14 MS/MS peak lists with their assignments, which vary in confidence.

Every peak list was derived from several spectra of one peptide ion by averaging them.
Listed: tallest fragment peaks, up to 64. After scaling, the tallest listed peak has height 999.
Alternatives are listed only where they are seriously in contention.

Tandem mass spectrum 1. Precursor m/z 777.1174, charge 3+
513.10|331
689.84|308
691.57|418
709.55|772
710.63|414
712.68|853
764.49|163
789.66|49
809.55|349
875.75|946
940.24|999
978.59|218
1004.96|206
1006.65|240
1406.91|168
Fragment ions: 709.55 (y3), 978.59 (y6), 1406.91 (y10), 513.10 (b4^2), 875.75 (b11^2), 940.24 (b12^2), 1006.65 (b4-H2O), 710.63 (y3 M+1)
Peptide: [+304.2054]-K[+304.2054]GETPETAVVEEK[+304.2054]
P(correct): 0.99
Alternative assignments: none in contention
Molecular formula: C81[13C]21H173N24[15N]3O33

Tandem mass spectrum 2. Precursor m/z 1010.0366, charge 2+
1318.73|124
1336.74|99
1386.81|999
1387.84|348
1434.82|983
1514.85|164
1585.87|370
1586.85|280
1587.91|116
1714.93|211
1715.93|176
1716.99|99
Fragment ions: 1514.85 (y14), 1585.87 (y15), 1434.82 (b11), 1586.85 (y15 M+1)
Peptide: [+304.2054]-EAEPTTTTSLVPANQR
P(correct): 0.90
Alternative assignments: none in contention
Molecular formula: C78[13C]7H143N24[15N]O31

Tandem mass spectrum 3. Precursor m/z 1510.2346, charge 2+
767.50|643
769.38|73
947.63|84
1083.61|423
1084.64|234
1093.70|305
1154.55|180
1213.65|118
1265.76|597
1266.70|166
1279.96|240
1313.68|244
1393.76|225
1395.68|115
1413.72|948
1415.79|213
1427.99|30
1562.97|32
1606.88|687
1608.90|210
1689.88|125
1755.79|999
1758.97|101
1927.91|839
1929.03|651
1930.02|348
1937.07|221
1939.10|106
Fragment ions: 767.50 (y6), 1083.61 (y9), 1154.55 (y10), 1413.72 (y13), 1755.79 (y16), 1927.91 (y18), 1393.76 (b10), 1606.88 (b12), 1937.07 (b16), 1395.68 (y13-H2O), 1689.88 (b13-H2O), 1084.64 (y9 M+1), 1929.03 (y18 M+1)
Peptide: [+304.2054]-VAEEVIFGDENVTTGASNDFMQVSR
P(correct): 0.90
Alternative assignments: none in contention
Molecular formula: C122[13C]7H203N34[15N]O46S

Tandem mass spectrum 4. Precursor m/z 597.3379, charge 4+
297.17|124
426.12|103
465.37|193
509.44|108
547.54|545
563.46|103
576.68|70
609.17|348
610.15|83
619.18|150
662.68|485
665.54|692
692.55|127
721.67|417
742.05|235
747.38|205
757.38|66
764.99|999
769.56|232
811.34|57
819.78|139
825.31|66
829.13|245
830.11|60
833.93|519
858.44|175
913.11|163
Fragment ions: 665.54 (y8^2), 764.99 (y10^2), 829.13 (y11^2), 576.68 (y12^3), 913.11 (y13^2), 609.17 (y13^3), 858.44 (b6), 465.37 (b7^2), 769.56 (b12^2), 833.93 (b13^2)
Peptide: [+304.2054]-VASPAQAQEVHDELRK[+304.2054]
P(correct): 0.90
Alternative assignments: none in contention
Molecular formula: C89[13C]14H172N30[15N]2O32

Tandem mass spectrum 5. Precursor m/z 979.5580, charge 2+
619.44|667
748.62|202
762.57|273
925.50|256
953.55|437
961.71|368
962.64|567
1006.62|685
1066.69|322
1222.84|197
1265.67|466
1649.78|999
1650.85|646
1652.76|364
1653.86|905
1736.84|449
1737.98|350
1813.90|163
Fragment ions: 1265.67 (y9), 748.62 (y11^2), 1006.62 (b7), 762.57 (b5-H2O)
Peptide: [+304.2054]-SAMVSIIGLDSEK[+304.2054]
P(correct): 0.90
Alternative assignments: none in contention
Molecular formula: C71[13C]14H148N20[15N]2O27S

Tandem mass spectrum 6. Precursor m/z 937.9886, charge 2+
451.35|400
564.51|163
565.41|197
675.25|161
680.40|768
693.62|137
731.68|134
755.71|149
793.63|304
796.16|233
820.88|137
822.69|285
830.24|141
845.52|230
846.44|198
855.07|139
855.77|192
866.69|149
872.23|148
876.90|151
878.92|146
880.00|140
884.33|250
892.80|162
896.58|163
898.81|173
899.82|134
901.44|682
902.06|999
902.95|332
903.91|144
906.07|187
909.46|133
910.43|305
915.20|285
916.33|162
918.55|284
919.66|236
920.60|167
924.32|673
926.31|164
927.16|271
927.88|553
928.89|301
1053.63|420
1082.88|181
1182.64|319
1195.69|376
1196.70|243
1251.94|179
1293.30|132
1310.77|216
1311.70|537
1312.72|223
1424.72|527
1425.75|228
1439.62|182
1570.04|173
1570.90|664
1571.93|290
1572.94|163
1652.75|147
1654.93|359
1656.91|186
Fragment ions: 451.35 (y1), 564.51 (y2), 693.62 (y3), 822.69 (y4), 1082.88 (y6), 1195.69 (y7), 1310.77 (y8), 1439.62 (y9), 565.41 (b2), 680.40 (b3), 793.63 (b4), 924.32 (b5), 1053.63 (b6), 1182.64 (b7), 1311.70 (b8), 1424.72 (b9), 1196.70 (y7 M+1), 1312.72 (b8 M+1), 1425.75 (b9 M+1)
Peptide: [+304.2054]-MEDLMEEEIK[+304.2054]
P(correct): 0.99
Alternative assignments: none in contention
Molecular formula: C66[13C]14H135N17[15N]2O27S2

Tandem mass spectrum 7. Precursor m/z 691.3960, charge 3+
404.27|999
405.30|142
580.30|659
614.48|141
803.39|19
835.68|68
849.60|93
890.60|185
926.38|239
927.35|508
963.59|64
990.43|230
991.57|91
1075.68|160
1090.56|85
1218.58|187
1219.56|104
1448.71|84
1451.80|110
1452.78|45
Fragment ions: 580.30 (y2), 404.27 (b1), 614.48 (b3), 890.60 (b5), 405.30 (b1 M+1)
Peptide: [+304.2054]-VPLYIGSTEEVEK[+304.2054]
P(correct): 0.90
Alternative assignments: none in contention
Molecular formula: C80[13C]14H154N20[15N]2O29

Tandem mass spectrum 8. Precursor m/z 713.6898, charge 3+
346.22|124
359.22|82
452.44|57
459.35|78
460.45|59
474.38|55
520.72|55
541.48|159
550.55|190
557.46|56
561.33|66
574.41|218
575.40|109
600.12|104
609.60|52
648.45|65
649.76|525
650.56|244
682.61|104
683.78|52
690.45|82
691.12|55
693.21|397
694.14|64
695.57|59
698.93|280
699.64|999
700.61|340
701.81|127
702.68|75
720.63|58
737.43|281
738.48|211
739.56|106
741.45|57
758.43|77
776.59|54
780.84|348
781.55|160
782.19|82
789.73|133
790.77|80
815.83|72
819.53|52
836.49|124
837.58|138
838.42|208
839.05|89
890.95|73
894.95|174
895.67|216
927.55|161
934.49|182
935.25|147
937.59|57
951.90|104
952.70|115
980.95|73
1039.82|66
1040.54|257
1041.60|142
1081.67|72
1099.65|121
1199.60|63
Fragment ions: 359.22 (y3), 474.38 (y4), 561.33 (y5), 648.45 (y6), 1099.65 (y10), 550.55 (y10^2), 927.55 (b5), 1040.54 (b6), 682.61 (b9^2), 890.95 (b13^2), 934.49 (b14^2), 758.43 (y7-H2O), 541.48 (y10-H2O^2), 698.93 (y13-H2O^2), 737.43 (b10-H2O^2), 780.84 (b11-H2O^2), 1041.60 (b6 M+1)
Peptide: [+304.2054]-MC[+57.0215]EAMIPLLQSSDSPR
P(correct): 0.90
Alternative assignments: none in contention
Molecular formula: C82[13C]7H151N24[15N]O29S3

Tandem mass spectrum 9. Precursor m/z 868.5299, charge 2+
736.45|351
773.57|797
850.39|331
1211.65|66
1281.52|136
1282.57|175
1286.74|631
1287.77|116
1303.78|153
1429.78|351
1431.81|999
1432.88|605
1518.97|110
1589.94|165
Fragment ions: 736.45 (y4), 773.57 (b5)
Peptide: [+304.2054]-IAQGVVGAVADK[+304.2054]
P(correct): 0.60
Alternative assignments: none in contention

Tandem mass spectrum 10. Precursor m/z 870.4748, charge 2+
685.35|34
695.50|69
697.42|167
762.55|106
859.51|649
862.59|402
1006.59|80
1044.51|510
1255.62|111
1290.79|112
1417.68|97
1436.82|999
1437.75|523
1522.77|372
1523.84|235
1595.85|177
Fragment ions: 859.51 (y5), 1044.51 (b6), 1255.62 (y9-NH3)
Peptide: [+304.2054]-YNEAVYSSAK[+304.2054]
P(correct): 0.60
Alternative assignments: none in contention

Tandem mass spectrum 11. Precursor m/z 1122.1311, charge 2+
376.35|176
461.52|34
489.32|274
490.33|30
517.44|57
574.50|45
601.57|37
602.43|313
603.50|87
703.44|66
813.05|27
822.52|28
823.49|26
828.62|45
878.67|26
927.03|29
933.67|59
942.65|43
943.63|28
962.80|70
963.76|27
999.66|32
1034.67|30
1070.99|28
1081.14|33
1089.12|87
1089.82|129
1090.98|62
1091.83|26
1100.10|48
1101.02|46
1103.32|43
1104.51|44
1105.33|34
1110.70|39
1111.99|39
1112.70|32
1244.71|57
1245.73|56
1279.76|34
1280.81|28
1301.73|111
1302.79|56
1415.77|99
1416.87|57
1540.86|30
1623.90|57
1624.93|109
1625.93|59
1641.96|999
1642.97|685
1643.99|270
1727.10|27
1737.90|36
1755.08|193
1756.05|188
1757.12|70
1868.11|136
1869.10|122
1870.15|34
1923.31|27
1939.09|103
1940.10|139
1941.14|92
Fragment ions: 517.44 (y4), 703.44 (y6), 933.67 (y8), 1034.67 (y9), 1244.71 (y11), 1301.73 (y12), 1415.77 (y13), 1641.96 (y15), 1755.08 (y16), 1868.11 (y17), 376.35 (b1), 489.32 (b2), 602.43 (b3), 828.62 (b5), 942.65 (b6), 999.66 (b7), 1540.86 (b12), 1727.10 (b14), 1941.14 (b16), 1623.90 (y15-H2O), 1624.93 (y15-NH3), 1737.90 (y16-NH3), 461.52 (a2), 574.50 (a3), 490.33 (b2 M+1), 603.50 (b3 M+1), 943.63 (b6 M+1), 1245.73 (y11 M+1), 1302.79 (y12 M+1), 1416.87 (y13 M+1), 1625.93 (y15-NH3 M+1), 1642.97 (y15 M+1), 1756.05 (y16 M+1), 1869.10 (y17 M+1)
Peptide: [+304.2054]-AILPENGPLTTESVTIQR
P(correct): 0.99
Alternative assignments: none in contention
Molecular formula: C91[13C]7H167N26[15N]O32

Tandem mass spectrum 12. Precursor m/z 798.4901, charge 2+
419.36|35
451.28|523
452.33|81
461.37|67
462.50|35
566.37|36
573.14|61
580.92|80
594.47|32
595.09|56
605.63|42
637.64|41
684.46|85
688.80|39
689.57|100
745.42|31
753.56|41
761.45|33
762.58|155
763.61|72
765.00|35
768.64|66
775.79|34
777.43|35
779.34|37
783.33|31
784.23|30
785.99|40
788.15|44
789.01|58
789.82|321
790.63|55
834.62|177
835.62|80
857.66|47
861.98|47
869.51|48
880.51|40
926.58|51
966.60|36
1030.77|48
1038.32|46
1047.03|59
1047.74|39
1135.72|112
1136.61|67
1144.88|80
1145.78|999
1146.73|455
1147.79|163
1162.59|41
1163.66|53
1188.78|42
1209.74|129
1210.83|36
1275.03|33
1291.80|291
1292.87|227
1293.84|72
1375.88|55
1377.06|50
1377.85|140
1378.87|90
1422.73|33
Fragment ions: 451.28 (y1), 566.37 (y2), 762.58 (y4), 1135.72 (y7), 461.37 (b1), 834.62 (b4), 1030.77 (b6), 1145.78 (b7), 745.42 (y4-NH3), 857.66 (y5-H2O), 789.82 (precursor-H2O^2), 452.33 (y1 M+1), 763.61 (y4 M+1), 835.62 (b4 M+1), 1136.61 (y7 M+1), 1146.73 (b7 M+1)
Peptide: [+304.2054]-RPYIPVDK[+304.2054]
P(correct): 0.90
Alternative assignments: none in contention
Molecular formula: C60[13C]14H122N18[15N]2O18

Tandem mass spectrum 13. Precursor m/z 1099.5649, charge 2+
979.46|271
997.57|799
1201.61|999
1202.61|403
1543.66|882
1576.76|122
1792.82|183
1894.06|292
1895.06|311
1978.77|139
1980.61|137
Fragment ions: 1201.61 (y8), 1576.76 (y11), 1792.82 (y13), 997.57 (b6), 1543.66 (b11), 979.46 (b6-H2O), 1202.61 (y8 M+1)
Peptide: [+304.2054]-TN[+0.9840]TDFLPYNGDGFK[+304.2054]
P(correct): 0.85
Alternative assignments: none in contention
Molecular formula: C86[13C]14H148N22[15N]2O31

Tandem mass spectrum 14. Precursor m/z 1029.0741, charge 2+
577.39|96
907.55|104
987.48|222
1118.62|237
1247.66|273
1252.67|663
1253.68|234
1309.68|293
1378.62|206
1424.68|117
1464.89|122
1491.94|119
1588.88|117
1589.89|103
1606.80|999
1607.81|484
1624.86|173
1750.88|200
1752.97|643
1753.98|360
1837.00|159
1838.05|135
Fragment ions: 1252.67 (y8), 577.39 (b3), 1118.62 (b8), 1247.66 (b9), 1378.62 (b10), 1491.94 (b11), 1606.80 (b12), 987.48 (b7-H2O), 1588.88 (b12-H2O), 1253.68 (y8 M+1), 1589.89 (b12-H2O M+1), 1607.81 (b12 M+1)
Peptide: [+304.2054]-GTNLDSILEMLDK[+304.2054]
P(correct): 0.99
Alternative assignments: none in contention
Molecular formula: C75[13C]14H153N21[15N]2O29S

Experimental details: Sample origin: Arabidopsis thaliana. Which fragmentation method? CID. The fragment scans are low resolution (about ±0.5 m/z).